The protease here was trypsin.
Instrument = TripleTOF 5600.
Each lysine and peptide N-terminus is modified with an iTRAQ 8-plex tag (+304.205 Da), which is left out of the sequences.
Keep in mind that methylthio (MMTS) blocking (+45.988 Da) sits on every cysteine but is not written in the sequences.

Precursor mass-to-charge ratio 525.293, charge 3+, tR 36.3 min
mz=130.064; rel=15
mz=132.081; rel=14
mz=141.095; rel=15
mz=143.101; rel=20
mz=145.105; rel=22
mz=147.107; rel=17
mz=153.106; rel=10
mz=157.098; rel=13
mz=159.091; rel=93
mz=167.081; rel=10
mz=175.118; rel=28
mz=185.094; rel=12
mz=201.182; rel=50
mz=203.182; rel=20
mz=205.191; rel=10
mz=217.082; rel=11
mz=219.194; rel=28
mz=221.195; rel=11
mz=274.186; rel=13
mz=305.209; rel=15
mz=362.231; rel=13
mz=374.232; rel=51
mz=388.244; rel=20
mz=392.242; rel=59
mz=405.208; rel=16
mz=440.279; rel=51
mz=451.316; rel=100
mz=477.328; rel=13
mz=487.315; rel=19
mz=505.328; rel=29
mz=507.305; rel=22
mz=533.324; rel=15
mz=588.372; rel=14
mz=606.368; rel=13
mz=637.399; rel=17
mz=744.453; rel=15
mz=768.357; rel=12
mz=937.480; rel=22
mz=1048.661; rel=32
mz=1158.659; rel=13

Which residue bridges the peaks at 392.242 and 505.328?
The difference is 113.086, which corresponds to leucine or isoleucine (L/I), residue mass 113.084.

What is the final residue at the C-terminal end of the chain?
Residue: lysine (K).

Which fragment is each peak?
159.091 W immonium, 392.242 b1, 451.316 y1, 477.328 a2, 487.315 b2-H2O, 505.328 b2, 588.372 b3-H2O, 606.368 b3, 637.399 y2, 937.480 b6

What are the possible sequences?
1. SITTDDWK 0.99

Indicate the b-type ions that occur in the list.
b1, b2, b3 and b6.

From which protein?
Leukotriene A-4 hydrolase (LTA4H, P09960), residues 419 to 426.